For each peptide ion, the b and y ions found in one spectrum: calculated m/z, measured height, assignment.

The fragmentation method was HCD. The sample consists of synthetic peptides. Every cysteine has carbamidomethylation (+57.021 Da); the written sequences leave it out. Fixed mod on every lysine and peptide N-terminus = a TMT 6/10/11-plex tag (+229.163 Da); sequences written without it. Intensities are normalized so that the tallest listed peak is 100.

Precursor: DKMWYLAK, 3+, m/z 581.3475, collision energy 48
345.1971 100 b1
351.7312 55 b2 2+
376.2757 82 y1
417.2514 60 b3 2+
447.3128 97 y2
510.2910 47 b4 2+
560.3969 44 y3
591.8228 18 b5 2+
648.3647 17 b6 2+
699.4226 3 y7 2+
702.4550 16 b2
723.4603 26 y4
833.4955 16 b3
909.5396 8 y5
1019.5748 4 b4
1040.5801 4 y6
1182.6382 4 b5

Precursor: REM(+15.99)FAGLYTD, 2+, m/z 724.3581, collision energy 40
134.0448 16 y1
235.0925 100 y2
386.2713 19 b1
398.1558 6 y3
440.7310 11 b5 2+
469.2418 54 b6 2+
515.3139 9 b2
525.7838 20 b7 2+
607.3155 4 b8 2+
937.4763 19 b6
1050.5604 10 b7

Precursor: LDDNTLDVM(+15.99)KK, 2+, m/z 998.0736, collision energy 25
343.2543 16 b1
376.2757 20 y1
458.2812 39 b2
573.3082 79 b3
687.3511 6 b4
711.9232 48 y8 2+
733.5336 7 y2
769.4366 43 y9 2+
788.3987 8 b5
810.4394 13 b10 2+
826.9501 7 y10 2+
880.5690 11 y3
901.4828 17 b6
979.6375 77 y4
1016.5098 100 b7
1094.6644 14 y5
1115.5781 17 b8
1207.7484 7 y6
1422.8391 40 y8
1537.8660 15 y9
1619.8715 8 b10
1652.8929 8 y10

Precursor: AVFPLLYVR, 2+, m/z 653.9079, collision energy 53
175.1190 58 y1
274.1874 7 y2
301.2073 100 b1
400.2757 88 b2
437.2507 5 y3
547.3442 89 b3
550.3348 3 y4
644.3969 7 b4
663.4188 1 y5
757.4810 10 b5
760.4716 4 y6
907.5400 1 y7

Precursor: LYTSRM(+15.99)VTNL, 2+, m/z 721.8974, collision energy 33
246.1448 25 y2
343.2543 100 b1
347.1925 17 y3
425.7528 37 b5 2+
446.2609 2 y4
499.2705 10 b6 2+
506.3176 37 b2
548.8047 10 b7 2+
599.3286 11 b8 2+
607.3653 24 b3
656.3500 25 b9 2+
694.3973 25 b4
850.4984 6 b5
937.4772 6 y8
1100.5405 15 y9

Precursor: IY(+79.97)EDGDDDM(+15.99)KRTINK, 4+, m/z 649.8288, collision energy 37
343.2543 51 b1
376.2757 72 y1
406.6080 41 y6 3+
430.7794 13 y5 2+
455.6198 58 y7 3+
490.3187 79 y2
493.9621 84 y8 3+
532.3044 56 y9 3+
586.2839 27 b2
589.6539 83 y11 3+
603.4027 31 y3
627.9962 22 y12 3+
704.4504 23 y4
715.3265 21 b3
752.0203 11 y14 3+
830.3535 100 b4
1002.4019 50 b6
1117.4288 29 b7
1232.4558 30 b8

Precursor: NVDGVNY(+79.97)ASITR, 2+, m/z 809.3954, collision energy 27
175.1190 21 y1
276.1666 13 y2
344.2131 15 b1
389.2507 3 y3
443.2816 18 b2
476.2827 4 y4
547.3198 3 y5
558.3085 100 b3
615.3300 2 b4
714.3984 8 b5
790.3495 3 y6
828.4413 4 b6
904.3924 4 y7
1003.4608 3 y8
1060.4823 62 y9
1071.4709 2 b7
1175.5093 12 y10
1274.5776 5 y11

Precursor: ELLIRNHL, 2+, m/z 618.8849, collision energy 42
132.1019 6 y1
269.1608 43 y2
359.2128 62 b1
383.2037 16 y3
427.7867 42 b5 2+
472.2969 68 b2
484.8082 19 b6 2+
553.3376 16 b7 2+
585.3809 100 b3
652.3889 13 y5
698.4650 39 b4
765.4730 21 y6
854.5661 5 b5
878.5571 28 y7

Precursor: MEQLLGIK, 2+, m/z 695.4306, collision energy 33
361.2107 50 b1
376.2757 100 y1
489.3598 18 y2
490.2533 56 b2
546.3813 91 y3
618.3119 43 b3
659.4653 47 y4
731.3959 41 b4
772.5494 19 y5
844.4800 29 b5
900.6080 14 y6
1014.5855 15 b7
1029.6505 13 y7

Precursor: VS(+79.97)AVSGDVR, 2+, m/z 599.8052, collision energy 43
175.1190 32 y1
274.1874 100 y2
329.2386 10 b1
533.2678 1 y5
632.3362 2 y6
703.3734 2 y7

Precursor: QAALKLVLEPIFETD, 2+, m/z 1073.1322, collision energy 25
358.2288 6 b1
500.3030 4 b3
511.2035 5 y4
591.9023 16 b7 2+
613.3871 5 b4
648.4444 21 b8 2+
712.9657 100 b9 2+
721.3403 53 y6
761.4921 11 b10 2+
818.0341 75 b11 2+
850.3829 16 y7
891.5683 52 b12 2+
956.0896 90 b13 2+
963.4670 10 y8
970.6450 7 b5
1006.6135 41 b14 2+
1083.7290 5 b6
1182.7975 13 b7
1295.8815 21 b8
1424.9241 52 b9

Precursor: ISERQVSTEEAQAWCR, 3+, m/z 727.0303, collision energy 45
175.1190 100 y1
335.1496 19 y2
343.2543 31 b1
358.2186 21 b4 2+
422.2479 8 b5 2+
430.2863 29 b2
515.2982 8 b7 2+
521.2289 14 y3
559.3289 28 b3
565.8220 8 b8 2+
592.2661 18 y4
630.3433 32 b9 2+
694.8646 40 b10 2+
715.4300 17 b4
720.3246 5 y5
730.3831 12 b11 2+
791.3617 20 y6
794.4124 7 b12 2+
920.4043 9 y7
1237.5266 10 y10

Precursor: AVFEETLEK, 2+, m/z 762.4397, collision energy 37
301.2073 97 b1
376.2757 100 y1
400.2757 71 b2
505.3183 28 y2
547.3442 29 b3
618.4024 23 y3
676.3867 37 b4
719.4501 28 y4
805.4293 31 b5
848.4927 22 y5
906.4770 29 b6
977.5353 19 y6
1019.5611 12 b7
1124.6036 27 y7
1148.6036 15 b8
1223.6721 15 y8